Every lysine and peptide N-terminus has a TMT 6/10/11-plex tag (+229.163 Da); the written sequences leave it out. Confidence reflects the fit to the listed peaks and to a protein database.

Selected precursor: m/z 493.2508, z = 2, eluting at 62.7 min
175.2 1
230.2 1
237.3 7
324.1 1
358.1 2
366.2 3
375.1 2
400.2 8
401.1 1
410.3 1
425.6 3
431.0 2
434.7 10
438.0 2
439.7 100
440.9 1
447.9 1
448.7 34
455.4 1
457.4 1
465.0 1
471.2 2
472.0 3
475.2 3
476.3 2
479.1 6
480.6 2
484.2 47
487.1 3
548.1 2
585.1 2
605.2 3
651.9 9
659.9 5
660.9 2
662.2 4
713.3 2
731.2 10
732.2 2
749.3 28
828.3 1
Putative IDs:
- GNFGGSFA	0.98
Chemical formula: C42[13C]4H65N10[15N]O13 | Calculated mass: 984.4868 Da | Precursor error: +0.3 ppm | Protein: Heterogeneous nuclear ribonucleoprotein M (HNRNPM, P52272) | Taxon: Homo sapiens | Cleavage: one end was not made by the enzyme | Order taken from the database: G1-F3, F7-A8
Marked peaks:
y5: 438.0
b4: 605.2
b5: 662.2
b6: 749.3
b6-H2O: 731.2
precursor-H2O^2: 484.2

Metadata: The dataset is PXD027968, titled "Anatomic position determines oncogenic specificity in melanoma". The sample under study is from Homo sapiens. Sample details: strain: WM3918; material: melanoma cells; genotype: CRKL overexpression; extract: anti-V5 immunoprecipitation; multiplexed groups: V5-tagged CRKL bait (6 replicates) and untagged CRKL control (5 replicates). Proteins were digested with trypsin. Precursors were fragmented using CID; instrument: Orbitrap Fusion Lumos. Low-resolution MS/MS; allow 0.5 m/z on fragment masses.